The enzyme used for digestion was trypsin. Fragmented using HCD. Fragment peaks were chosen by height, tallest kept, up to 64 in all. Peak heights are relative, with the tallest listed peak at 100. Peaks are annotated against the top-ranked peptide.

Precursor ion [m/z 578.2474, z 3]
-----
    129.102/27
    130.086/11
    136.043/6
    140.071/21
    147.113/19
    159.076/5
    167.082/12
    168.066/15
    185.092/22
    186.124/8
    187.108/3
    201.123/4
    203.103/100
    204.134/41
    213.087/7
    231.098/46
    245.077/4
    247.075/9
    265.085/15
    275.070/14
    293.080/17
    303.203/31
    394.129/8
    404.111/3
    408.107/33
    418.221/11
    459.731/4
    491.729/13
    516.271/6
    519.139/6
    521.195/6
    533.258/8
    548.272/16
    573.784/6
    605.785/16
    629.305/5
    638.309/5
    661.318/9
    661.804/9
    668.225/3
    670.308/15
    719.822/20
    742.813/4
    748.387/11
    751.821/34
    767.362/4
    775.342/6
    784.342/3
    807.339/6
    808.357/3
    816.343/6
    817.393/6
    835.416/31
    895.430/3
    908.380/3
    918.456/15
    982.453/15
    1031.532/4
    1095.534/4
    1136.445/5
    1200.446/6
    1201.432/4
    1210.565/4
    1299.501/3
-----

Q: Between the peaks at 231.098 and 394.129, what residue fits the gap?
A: Gap of 163.031 observed, consistent with residue mass 163.030 for methionine (M) with dioxidation.

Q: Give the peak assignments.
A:
m/z 147.113: y1
m/z 204.134: y2
m/z 303.203: y3
m/z 533.258: y5
m/z 748.387: y7
m/z 835.416: y8
m/z 982.453: y9
m/z 491.729: y9^2
m/z 1095.534: y10
m/z 548.272: y10^2
m/z 1210.565: y11
m/z 605.785: y11^2
m/z 670.308: y12^2
m/z 751.821: y13^2
m/z 816.343: y14^2
m/z 231.098: b2
m/z 394.129: b3
m/z 129.102: y1-H2O
m/z 130.086: y1-NH3
m/z 186.124: y2-H2O
m/z 187.108: y2-NH3
m/z 918.456: y9-CH4SO
m/z 459.731: y9-CH4SO^2
m/z 1031.532: y10-CH4SO
m/z 516.271: y10-CH4SO^2
m/z 573.784: y11-CH4SO^2
m/z 638.309: y12-CH4SO^2
m/z 719.822: y13-CH4SO^2
m/z 742.813: y13-H2O^2
m/z 784.342: y14-CH4SO^2
m/z 807.339: y14-H2O^2
m/z 213.087: b2-H2O
m/z 203.103: a2
m/z 245.077: internal ED
m/z 265.085: internal EM(+31.99)-CO
m/z 275.070: internal EM(+31.99)-H2O
m/z 293.080: internal EM(+31.99)
m/z 408.107: internal M(+31.99)ED
m/z 521.195: internal M(+31.99)EDL

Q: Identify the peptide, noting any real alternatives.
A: TEM(+31.99)EDLM(+15.99)SSKDDVGK - 90%

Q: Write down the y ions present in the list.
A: y1, y2, y3, y5, y7, y8, y9, y10, y11, y12, y13 and y14.

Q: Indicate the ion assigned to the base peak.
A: Peak at m/z 203.103, assigned a2: the first 2 residues (TE), charge 1+, minus CO.

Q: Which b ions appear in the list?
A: b2 and b3.